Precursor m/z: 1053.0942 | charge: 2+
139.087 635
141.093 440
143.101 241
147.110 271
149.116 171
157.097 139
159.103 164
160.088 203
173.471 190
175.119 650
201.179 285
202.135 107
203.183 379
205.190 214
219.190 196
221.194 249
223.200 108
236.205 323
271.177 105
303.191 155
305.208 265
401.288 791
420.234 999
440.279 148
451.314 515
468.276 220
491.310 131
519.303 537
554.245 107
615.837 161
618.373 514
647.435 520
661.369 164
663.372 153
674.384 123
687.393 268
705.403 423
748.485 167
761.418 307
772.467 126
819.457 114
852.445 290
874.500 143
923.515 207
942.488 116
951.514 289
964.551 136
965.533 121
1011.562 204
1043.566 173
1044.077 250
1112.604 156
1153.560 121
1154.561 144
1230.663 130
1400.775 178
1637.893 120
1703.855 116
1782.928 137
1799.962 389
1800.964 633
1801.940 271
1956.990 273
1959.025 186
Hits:
#1 (+304.21)-DVVSPPETEVTPVK(+304.21), 99%
PTMs: an iTRAQ 8-plex tag on the N-terminus and an iTRAQ 8-plex tag on K14; Chemical formula: C80[13C]14H157N21[15N]2O30; Precursor mass error: -6.6 ppm; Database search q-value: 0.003; Neutral mass: 2104.174 Da
Explained peaks:
305.208,cleaved tag
420.234,b1
451.314,y1
491.310,a2
519.303,b2
554.245,internal PPETE
618.373,b3
647.435,y3
687.393,b4-H2O
705.403,b4
748.485,y4
1044.077,precursor-H2O++
1400.775,y10

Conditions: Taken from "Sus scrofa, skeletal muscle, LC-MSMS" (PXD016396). The sample analysed here came from Sus scrofa domesticus. Protein digestion was performed with trypsin. Instrument: Orbitrap Fusion; fragmentation: HCD.